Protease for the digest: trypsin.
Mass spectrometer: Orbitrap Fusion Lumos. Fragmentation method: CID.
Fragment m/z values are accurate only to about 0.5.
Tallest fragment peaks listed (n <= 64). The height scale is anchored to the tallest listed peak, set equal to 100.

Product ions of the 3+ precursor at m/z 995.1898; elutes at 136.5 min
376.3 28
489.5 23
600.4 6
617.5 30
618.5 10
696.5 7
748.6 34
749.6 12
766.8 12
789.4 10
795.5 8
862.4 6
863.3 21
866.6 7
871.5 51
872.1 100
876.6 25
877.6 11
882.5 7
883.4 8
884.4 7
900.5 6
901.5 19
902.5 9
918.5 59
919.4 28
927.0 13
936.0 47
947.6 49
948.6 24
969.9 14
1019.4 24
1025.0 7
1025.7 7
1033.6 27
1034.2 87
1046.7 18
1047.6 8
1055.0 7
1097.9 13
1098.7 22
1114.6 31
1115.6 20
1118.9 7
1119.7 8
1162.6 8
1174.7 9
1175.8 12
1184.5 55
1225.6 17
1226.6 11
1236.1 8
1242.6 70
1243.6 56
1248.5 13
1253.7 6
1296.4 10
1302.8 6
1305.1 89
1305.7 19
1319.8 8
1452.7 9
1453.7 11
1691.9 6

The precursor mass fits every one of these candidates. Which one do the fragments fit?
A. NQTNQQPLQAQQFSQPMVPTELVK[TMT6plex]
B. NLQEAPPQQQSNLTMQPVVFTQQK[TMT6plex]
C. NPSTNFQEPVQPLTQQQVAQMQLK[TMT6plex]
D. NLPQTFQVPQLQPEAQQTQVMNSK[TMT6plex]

Chosen: C (NPSTNFQEPVQPLTQQQVAQMQLK[TMT6plex]). Compare the matched b and y ions: 3 for A, 2 for B, 21 for C and 5 for D.

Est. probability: 99%
Peak identities:
y1 376.3
y2 489.5
y3 617.5
y4 748.6
y5 876.6
y6 947.6
y7 1046.7
y8 1174.7
y9 1302.8
y11 2+ 766.8
y13 2+ 871.5
y14 2+ 936.0
y16 2+ 1033.6
y18 2+ 1162.6
y19 2+ 1236.1
b7 789.4
b8 918.5
b10 1114.6
b11 1242.6
b13 1452.7
b17 2+ 969.9
b18 2+ 1019.4
b20 2+ 1118.9
b21 2+ 1184.5
b22 2+ 1248.5
b23 2+ 1305.1
y3-NH3 600.4
b8-H2O 900.5
b8-NH3 901.5
b11-NH3 1225.6
y3 isotope 618.5
y4 isotope 749.6
y5 isotope 877.6
b8-NH3 isotope 902.5
b8 isotope 919.4
y6 isotope 948.6
y7 isotope 1047.6
b10 isotope 1115.6
b11-NH3 isotope 1226.6
b11 isotope 1243.6